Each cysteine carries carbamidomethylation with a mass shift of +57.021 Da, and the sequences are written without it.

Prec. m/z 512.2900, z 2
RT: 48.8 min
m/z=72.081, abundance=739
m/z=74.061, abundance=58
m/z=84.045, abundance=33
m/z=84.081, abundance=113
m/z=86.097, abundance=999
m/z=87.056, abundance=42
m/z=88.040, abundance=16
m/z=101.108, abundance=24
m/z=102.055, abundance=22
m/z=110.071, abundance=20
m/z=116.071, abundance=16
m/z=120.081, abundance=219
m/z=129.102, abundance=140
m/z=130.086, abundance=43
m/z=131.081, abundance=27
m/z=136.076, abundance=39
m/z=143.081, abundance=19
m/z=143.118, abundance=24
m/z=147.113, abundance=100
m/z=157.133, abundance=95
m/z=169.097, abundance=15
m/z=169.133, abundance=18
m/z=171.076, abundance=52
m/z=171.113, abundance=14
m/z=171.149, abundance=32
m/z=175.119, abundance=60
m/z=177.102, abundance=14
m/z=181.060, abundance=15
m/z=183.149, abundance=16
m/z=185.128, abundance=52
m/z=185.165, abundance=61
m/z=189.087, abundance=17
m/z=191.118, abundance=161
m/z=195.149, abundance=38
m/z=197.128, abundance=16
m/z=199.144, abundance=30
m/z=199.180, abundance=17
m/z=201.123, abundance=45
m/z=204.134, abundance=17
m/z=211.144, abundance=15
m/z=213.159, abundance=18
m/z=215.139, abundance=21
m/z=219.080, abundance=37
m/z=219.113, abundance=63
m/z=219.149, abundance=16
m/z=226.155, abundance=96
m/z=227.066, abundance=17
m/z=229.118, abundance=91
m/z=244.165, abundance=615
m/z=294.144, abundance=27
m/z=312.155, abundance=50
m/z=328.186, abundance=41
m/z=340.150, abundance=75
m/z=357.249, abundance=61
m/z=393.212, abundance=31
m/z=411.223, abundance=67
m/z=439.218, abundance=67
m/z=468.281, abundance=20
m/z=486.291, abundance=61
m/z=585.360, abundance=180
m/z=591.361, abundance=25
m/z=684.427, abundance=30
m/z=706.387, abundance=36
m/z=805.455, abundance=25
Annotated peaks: 147.113 = y(1), 244.165 = y(2), 357.249 = y(3), 486.291 = y(4), 585.360 = y(5), 684.427 = y(6), 227.066 = b(2), 340.150 = b(3), 439.218 = b(4), 129.102 = y(1)-H2O, 130.086 = y(1)-NH3, 226.155 = y(2)-H2O, 468.281 = y(4)-H2O, 84.045 = a(1), 312.155 = a(3), 411.223 = a(4), 171.149 = int. VV-CO, 183.149 = int. IP-CO, 185.165 = int. LV-CO, 199.144 = int. VV, 201.123 = int. DL-CO, 211.144 = int. IP, 213.159 = int. LV, 229.118 = int. DL, 328.186 = int. DLV, 72.081 = V immonium, 84.081 = K-NH3 immonium, 86.097 = L/I immonium, 88.040 = D immonium, 101.108 = K immonium, 102.055 = E immonium
Hits:
1. [Gln->pyro-Glu]-QDLVVEIPK [firm]
PTMs: cyclisation to pyroglutamate on the N-terminus | Calculated monoisotopic mass: 1022.5648 Da | Precursor mass error: +0.6 ppm | Precursor neutral mass: 1022.565 Da | Residues the ladder does not order: Q1-D2

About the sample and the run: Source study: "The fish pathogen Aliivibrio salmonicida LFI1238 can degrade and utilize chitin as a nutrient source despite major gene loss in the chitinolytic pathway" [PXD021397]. Sample: Aliivibrio salmonicida LFI1238. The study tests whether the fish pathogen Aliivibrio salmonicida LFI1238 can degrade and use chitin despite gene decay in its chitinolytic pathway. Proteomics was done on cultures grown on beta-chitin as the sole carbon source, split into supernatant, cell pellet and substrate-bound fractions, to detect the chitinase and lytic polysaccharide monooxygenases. Sample conditions: strain: LFI1238; medium: minimal medium with 1% beta-chitin as sole carbon source; time: mid-exponential phase. Digestion was done with trypsin. These are HCD spectra acquired on Q Exactive.